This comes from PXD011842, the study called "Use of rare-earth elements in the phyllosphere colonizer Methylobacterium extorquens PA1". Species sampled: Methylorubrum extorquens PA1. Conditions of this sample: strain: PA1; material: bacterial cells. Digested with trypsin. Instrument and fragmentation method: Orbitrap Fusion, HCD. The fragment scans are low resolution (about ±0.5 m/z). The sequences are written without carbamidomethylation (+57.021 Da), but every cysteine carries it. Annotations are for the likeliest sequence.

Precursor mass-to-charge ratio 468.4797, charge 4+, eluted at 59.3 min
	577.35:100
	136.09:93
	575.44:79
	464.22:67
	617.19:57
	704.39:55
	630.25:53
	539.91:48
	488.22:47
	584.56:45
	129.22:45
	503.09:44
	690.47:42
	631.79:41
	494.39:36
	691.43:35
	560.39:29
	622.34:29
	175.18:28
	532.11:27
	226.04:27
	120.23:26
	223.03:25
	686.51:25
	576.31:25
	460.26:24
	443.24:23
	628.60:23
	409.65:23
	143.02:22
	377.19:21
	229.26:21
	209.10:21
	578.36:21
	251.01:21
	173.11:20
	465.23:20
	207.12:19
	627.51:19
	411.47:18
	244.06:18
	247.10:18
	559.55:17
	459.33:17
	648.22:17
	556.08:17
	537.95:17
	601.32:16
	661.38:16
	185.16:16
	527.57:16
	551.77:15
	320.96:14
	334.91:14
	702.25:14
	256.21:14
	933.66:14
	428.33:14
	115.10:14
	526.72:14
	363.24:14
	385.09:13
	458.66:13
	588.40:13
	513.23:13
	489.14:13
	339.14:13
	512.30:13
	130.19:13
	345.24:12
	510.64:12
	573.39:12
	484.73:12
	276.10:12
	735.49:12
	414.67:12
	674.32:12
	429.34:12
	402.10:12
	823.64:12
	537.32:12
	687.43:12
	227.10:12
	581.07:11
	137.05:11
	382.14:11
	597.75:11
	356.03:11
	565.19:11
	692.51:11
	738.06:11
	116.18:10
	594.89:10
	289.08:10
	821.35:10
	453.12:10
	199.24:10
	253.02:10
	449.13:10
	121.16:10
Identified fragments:
175.18,y1 +R
377.19,y3 +AM
464.22,y4 +S
577.35,y5 +L
690.47,y6 +L
503.09,y9++ +ADK
584.56,y10++ +Y
488.22,b4
617.19,b5 +E
345.24,a3
704.39,b12++ or b6
136.09,immonium Y
465.23,y4 isotope
489.14,b4 isotope
578.36,y5 isotope
Best hit: SREDESYADKLLSAMR [99%]
Elemental formula: C77H127N23O29S | Theoretical neutral mass: 1869.8891 Da | Precursor mass error: +0.3 ppm | Bonds covered: 9 of 15 | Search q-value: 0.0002